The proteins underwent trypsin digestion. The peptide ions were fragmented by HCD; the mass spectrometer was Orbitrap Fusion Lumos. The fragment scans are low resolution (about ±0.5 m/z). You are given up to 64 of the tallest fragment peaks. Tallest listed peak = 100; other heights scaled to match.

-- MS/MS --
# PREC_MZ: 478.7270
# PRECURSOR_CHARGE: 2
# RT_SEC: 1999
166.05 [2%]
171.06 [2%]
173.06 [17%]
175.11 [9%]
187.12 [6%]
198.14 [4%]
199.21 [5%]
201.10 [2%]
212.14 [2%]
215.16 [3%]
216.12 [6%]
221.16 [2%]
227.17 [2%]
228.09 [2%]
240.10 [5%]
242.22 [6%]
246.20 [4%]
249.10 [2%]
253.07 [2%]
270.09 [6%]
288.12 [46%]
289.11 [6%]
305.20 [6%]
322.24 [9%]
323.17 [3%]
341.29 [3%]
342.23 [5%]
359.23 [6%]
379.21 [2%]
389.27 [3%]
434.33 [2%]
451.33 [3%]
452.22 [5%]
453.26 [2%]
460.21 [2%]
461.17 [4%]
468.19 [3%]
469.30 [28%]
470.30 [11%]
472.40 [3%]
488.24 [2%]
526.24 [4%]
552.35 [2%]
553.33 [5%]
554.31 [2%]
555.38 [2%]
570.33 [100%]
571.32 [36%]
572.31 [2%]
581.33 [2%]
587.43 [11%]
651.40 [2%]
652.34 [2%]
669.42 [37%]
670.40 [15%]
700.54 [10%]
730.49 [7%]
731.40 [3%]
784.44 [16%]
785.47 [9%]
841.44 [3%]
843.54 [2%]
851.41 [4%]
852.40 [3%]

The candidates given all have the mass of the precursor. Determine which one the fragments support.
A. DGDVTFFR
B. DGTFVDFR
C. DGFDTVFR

DGDVTFFR, listed as A.

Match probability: 0.99
Interpreted peaks: 173.06 (b2) | 175.11 (y1) | 270.09 (b3-H2O) | 288.12 (b3) | 305.20 (y2-NH3) | 322.24 (y2) | 359.23 (a4) | 451.33 (y3-H2O) | 452.22 (y3-NH3) | 453.26 (y3-NH3 isotope) | 460.21 (a5) | 469.30 (y3) | 470.30 (y3 isotope) | 488.24 (b5) | 552.35 (y4-H2O) | 553.33 (y4-NH3) | 554.31 (y4-NH3 isotope) | 570.33 (y4) | 571.32 (y4 isotope) | 651.40 (y5-H2O) | 652.34 (y5-NH3) | 669.42 (y5) | 670.40 (y5 isotope) | 784.44 (y6) | 785.47 (y6 isotope) | 841.44 (y7)